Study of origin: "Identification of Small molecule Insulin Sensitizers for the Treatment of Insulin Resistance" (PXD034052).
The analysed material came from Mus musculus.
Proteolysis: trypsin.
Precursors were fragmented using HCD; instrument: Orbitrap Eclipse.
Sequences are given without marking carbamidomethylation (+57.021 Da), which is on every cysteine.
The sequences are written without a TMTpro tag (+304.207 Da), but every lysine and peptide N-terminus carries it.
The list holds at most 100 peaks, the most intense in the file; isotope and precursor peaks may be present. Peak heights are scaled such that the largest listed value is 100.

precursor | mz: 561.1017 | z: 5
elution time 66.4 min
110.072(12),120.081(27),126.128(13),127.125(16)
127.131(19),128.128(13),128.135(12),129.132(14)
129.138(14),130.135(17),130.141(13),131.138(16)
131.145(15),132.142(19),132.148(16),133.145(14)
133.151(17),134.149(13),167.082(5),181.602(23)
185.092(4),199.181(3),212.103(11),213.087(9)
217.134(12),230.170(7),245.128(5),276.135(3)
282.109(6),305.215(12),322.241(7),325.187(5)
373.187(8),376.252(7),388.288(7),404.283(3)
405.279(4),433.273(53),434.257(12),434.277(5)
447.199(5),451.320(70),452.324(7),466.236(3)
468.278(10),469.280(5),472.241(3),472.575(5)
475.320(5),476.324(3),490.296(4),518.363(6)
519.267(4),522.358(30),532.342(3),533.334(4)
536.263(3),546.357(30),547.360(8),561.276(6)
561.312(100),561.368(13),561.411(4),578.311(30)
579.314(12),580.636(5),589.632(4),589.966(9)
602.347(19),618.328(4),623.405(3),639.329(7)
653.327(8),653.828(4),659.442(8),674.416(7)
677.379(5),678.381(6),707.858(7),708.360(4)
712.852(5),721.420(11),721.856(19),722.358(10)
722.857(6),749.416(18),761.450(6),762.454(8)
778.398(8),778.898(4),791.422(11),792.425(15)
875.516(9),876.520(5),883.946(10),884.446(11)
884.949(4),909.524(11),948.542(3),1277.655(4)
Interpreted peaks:
m/z 451.320: y1 +K
m/z 522.358: y2 +A
m/z 623.405: y3 +T
m/z 433.273: b1 +Q
m/z 546.357: b2 +L
m/z 659.442: b3 +L
m/z 721.856: b9^2
m/z 778.398: b10^2 +L
m/z 883.946: b12^2 +PN
m/z 712.852: b9-18^2
m/z 405.279: a1
m/z 518.363: a2
m/z 325.187: internal LPN
m/z 110.072: H immonium
m/z 120.081: F immonium
m/z 305.215: cleaved tag
m/z 126.128: tag reporter
m/z 127.125: tag reporter
m/z 127.131: tag reporter
m/z 128.128: tag reporter
m/z 128.135: tag reporter
m/z 129.132: tag reporter
m/z 129.138: tag reporter
m/z 130.135: tag reporter
m/z 130.141: tag reporter
m/z 131.138: tag reporter
m/z 131.145: tag reporter
m/z 132.142: tag reporter
m/z 132.148: tag reporter
m/z 133.145: tag reporter
m/z 133.151: tag reporter
m/z 134.149: tag reporter
m/z 434.277: b1 M+1
m/z 452.324: y1 M+1
m/z 547.360: b2 M+1
m/z 722.358: b9^2 M+1
m/z 722.857: b9^2 M+2
m/z 778.898: b10^2 M+1
m/z 884.446: b12^2 M+1
m/z 884.949: b12^2 M+2
Match: QLLTDFCTHLPNLPDSTAK plus a sodium ion in place of a proton (+21.982 Da), site not determined, very likely, 90%
Protein: COP9 signalosome complex subunit 4 (Cops4, O88544)
Position in protein: 64-82